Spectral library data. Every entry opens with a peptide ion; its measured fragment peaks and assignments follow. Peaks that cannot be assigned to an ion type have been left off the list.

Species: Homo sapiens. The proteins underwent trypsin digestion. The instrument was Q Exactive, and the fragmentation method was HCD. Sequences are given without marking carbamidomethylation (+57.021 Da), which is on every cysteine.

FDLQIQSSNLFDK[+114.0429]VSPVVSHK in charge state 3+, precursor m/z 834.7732
• 101.072, 35 [imm. Q]
• 110.072, 58 [imm. H]
• 120.081, 100 [imm. F]
• 129.103, 33 [y1-H2O]
• 130.087, 19 [y1-NH3]
• 147.113, 20 [y1]
• 235.108, 26 [a2]
• 263.103, 57 [b2]
• 266.162, 9 [y2-H2O]
• 284.174, 15 [y2]
• 357.177, 19 [int DLQ]
• 371.205, 32 [y3]
• 375.204, 7 [int NLF]
• 376.188, 29 [b3]
• 470.273, 14 [y4]
• 504.247, 18 [b4]
• 617.332, 7 [b5]
• 666.397, 28 [y6]
• 735.414, 7 [y12^2]
• 753.428, 41 [y7]
• 852.498, 13 [y8]
• 901.451, 9 [b8-H2O]
• 934.984, 11 [y16-NH3^2]
• 1094.641, 8 [y9]
• 1209.668, 10 [y10]
• 1356.736, 8 [y11]
ID confidence: secure

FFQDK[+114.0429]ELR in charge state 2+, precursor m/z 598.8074
• 101.072, 11 [imm. Q]
• 102.056, 3 [imm. E]
• 112.088, 1 [imm. R-NH3]
• 120.081, 100 [imm. F]
• 158.093, 2 [y1-NH3]
• 175.119, 18 [y1]
• 244.094, 2 [int QD]
• 267.150, 43 [a2]
• 276.135, 3 [int FQ]
• 288.203, 15 [y2]
• 295.144, 6 [b2]
• 391.163, 2 [int FQD]
• 417.248, 5 [y3]
• 442.734, 7 [y6-H2O^2]
• 443.226, 7 [y6-NH3^2]
• 525.275, 4 [y7^2]
• 659.386, 14 [y4]
• 757.384, 2 [y5-NH3]
• 774.413, 19 [y5]
• 884.461, 6 [y6-H2O]
• 885.448, 11 [y6-NH3]
• 902.473, 24 [y6]
• 1049.541, 7 [y7]
ID confidence: secure